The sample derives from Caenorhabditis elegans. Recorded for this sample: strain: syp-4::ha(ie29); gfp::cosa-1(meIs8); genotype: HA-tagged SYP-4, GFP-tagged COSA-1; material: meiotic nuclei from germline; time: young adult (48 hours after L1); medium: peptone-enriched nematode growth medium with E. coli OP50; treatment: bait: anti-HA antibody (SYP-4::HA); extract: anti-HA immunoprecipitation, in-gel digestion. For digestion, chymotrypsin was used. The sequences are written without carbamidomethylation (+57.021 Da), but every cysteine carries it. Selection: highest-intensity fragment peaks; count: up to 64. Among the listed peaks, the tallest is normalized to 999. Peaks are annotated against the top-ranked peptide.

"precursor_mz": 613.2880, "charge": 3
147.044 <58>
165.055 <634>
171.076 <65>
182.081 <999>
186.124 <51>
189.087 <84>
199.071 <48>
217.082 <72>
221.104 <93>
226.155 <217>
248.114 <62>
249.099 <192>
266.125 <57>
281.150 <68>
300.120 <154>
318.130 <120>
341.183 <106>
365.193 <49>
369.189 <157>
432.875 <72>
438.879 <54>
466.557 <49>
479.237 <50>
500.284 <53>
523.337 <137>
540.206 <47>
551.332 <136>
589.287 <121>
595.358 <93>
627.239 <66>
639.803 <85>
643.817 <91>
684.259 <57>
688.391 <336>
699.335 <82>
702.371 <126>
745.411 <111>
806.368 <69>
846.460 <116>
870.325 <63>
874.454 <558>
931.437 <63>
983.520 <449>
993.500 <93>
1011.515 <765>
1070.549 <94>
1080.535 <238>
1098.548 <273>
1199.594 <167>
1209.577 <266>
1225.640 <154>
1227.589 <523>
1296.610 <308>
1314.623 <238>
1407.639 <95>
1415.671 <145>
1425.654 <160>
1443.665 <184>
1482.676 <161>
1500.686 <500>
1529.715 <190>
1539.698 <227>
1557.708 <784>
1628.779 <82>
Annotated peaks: 182.081 (y(1)); 281.150 (y(2)); 551.332 (b(5)); 688.391 (b(6)); 745.411 (b(7)); 874.454 (b(8)); 1011.515 (b(9)); 1098.548 (b(10)); 1227.589 (b(11)); 1314.623 (b(12)); 1443.665 (b(13)); 1500.686 (b(14)); 1557.708 (b(15)); 993.500 (b(9)-H2O); 1080.535 (b(10)-H2O); 1209.577 (b(11)-H2O); 1296.610 (b(12)-H2O); 1425.654 (b(13)-H2O); 1482.676 (b(14)-H2O); 1539.698 (b(15)-H2O); 523.337 (a(5)); 846.460 (a(8)); 983.520 (a(9)); 1070.549 (a(10)); 1199.594 (a(11)); 1415.671 (a(13)); 1529.715 (a(15)); 189.087 (int. SE-CO); 199.071 (int. SE-H2O); 217.082 (int. SE); 365.193 (int. GIHG)
Leading candidate: (-17.03)-QIRGIHGEHSESEGGVY, tentative, 50%; (-17.03)-QLRGIHGEHSESEGGVY, tentative, 50%
Leucine and isoleucine cannot be told apart here.
Precursor neutral mass: 1836.842 Da